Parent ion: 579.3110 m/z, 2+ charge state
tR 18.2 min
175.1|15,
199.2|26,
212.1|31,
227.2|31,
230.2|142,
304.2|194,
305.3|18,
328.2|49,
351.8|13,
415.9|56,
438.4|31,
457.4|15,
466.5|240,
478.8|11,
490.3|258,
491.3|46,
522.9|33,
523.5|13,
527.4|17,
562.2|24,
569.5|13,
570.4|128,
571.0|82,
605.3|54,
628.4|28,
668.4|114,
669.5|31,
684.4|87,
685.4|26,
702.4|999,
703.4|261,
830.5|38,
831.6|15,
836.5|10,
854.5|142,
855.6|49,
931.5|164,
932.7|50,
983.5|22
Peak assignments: 175.1 = y1+ +R, 304.2 = y2+ +E, 490.3 = y4+ +GE, 605.3 = y5+ +N[+0.9840], 702.4 = y6+ +P, 830.5 = y7+ +K, 415.9 = y7++, 931.5 = y8+ +T, 466.5 = y8++, 522.9 = y9++ +I, 227.2 = b2+ +LI, 328.2 = b3+ +T, 668.4 = b6+ +KPN[+0.9840], 854.5 = b8+ +GE, 983.5 = b9+ +E, 684.4 = y6-H2O+, 438.4 = b4-H2O+, 836.5 = b8-H2O+, 199.2 = a2+, 570.4 = precursor-H2O++, 491.3 = y4+ 13C, 669.5 = b6+ 13C, 703.4 = y6+ 13C, 831.6 = y7+ 13C, 855.6 = b8+ 13C, 932.7 = y8+ 13C
Interpretation: LITKPN[+0.9840]GEER
Confidence: 0.98
Other possibilities: -
Molecular formula: C49H84N14O18
Calculated mass: 1156.6088 Da
Bond coverage: 8 of 9
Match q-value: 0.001
Source protein: Large ribosomal subunit protein uL13 (rplM, A0A0P0F9S0)
Residues: 97-106
Protein's organism: Bacteroides thetaiotaomicron

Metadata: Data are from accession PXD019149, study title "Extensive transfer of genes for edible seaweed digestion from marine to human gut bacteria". Sample from Bacteroides thetaiotaomicron. Bacteroides thetaiotaomicron strain 3731 was grown on seaweed-derived carrageenan or galactose as the sole carbon source, in triplicate. Soluble, secreted and membrane proteomes were enriched and analysed by LC-MS/MS to find proteins used in seaweed polysaccharide degradation. Experimental condition: strain: 3731. Proteolysis was carried out with trypsin. The peptide ions were fragmented by CID; the mass spectrometer was LTQ Orbitrap Classic. Expect fragment mass errors of up to 0.5 m/z.